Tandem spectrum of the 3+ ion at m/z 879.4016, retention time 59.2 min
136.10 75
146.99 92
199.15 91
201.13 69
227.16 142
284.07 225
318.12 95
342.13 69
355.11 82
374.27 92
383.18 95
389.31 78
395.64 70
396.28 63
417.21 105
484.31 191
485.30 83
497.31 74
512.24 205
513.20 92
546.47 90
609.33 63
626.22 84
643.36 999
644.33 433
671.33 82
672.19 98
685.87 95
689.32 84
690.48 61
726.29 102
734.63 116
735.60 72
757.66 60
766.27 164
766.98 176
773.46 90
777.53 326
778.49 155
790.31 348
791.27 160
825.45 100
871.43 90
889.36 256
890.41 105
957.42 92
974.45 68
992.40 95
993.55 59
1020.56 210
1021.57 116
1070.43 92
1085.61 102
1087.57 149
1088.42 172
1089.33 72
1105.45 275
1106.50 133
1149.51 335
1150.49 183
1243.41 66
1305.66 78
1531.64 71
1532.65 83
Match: TTDVTGNC(pam)ELPEGVEMVM(ox)PGDNIK
Reliability: 0.70
Neutral mass: 2635.183 Da
Peak annotations:
136.10 75 ?
146.99 92 y1
199.15 91 ?
201.13 69 ?
227.16 142 ?
284.07 225 ?
318.12 95 b3
342.13 69 ?
355.11 82 ?
374.27 92 y3
383.18 95 ?
389.31 78 ?
395.64 70 y7(2+)
396.28 63 ?
417.21 105 b4
484.31 191 ?
485.30 83 ?
497.31 74 ?
512.24 205 ?
513.20 92 ?
546.47 90 ?
609.33 63 ?
626.22 84 y6-17
643.36 999 y6
644.33 433 y6 M+1
671.33 82 b7-18
672.19 98 b7-17
685.87 95 b13-18(2+)
689.32 84 b7
690.48 61 ?
726.29 102 ?
734.63 116 ?
735.60 72 ?
757.66 60 ?
766.27 164 y14(2+)
766.98 176 ?
773.46 90 ?
777.53 326 ?
778.49 155 ?
790.31 348 y7
791.27 160 y7 M+1
825.45 100 ?
871.43 90 y8-18
889.36 256 y8
890.41 105 y8 M+1
957.42 92 ?
974.45 68 ?
992.40 95 b9
993.55 59 b9 M+1
1020.56 210 y9
1021.57 116 y9 M+1
1070.43 92 ?
1085.61 102 ?
1087.57 149 ?
1088.42 172 b10-17
1089.33 72 b10-17 M+1
1105.45 275 b10
1106.50 133 b10 M+1
1149.51 335 y10
1150.49 183 y10 M+1
1243.41 66 ?
1305.66 78 y12
1531.64 71 y14
1532.65 83 y14 M+1

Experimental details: Digestion: trypsin. Fragmentation: HCD; instrument: Orbitrap Fusion. Fragment masses are of low resolution, good to about 0.5 m/z.